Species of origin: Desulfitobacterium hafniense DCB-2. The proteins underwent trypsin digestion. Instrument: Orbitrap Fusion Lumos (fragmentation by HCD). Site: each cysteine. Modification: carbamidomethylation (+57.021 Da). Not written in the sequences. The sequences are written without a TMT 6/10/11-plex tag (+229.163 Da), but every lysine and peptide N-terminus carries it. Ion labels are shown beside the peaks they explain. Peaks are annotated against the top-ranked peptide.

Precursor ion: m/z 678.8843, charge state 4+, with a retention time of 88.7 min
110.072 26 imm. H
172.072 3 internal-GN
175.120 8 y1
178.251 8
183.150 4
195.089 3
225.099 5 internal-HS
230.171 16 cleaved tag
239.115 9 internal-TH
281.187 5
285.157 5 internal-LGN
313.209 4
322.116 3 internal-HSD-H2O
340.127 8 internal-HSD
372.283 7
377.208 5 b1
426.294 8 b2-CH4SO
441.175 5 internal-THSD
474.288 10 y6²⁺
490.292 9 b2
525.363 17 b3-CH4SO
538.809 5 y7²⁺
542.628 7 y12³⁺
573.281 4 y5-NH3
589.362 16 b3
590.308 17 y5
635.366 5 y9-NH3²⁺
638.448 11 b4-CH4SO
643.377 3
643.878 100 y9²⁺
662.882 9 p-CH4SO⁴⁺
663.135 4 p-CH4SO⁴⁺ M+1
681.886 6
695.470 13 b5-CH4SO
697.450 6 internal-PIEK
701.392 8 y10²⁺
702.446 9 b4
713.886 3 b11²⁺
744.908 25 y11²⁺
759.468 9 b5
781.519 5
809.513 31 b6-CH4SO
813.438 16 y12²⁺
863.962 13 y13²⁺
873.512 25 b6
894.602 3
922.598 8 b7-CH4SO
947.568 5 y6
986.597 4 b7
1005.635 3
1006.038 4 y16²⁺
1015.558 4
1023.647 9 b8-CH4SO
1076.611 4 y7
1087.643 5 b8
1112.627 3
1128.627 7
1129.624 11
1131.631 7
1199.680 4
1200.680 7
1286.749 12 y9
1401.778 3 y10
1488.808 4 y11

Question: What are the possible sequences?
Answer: M(+15.99)IVLGNITHSDPIEKPGFNR
Posterior probability: 0.99

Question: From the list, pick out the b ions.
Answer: b1, b2, b3, b4, b5, b6, b7, b8 and b11.

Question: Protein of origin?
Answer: Uracil-xanthine permease (Dhaf_3856, B8FS84), residues 247 to 266.

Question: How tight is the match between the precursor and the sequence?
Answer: Computed m/z 678.8781, giving +9.1 ppm error.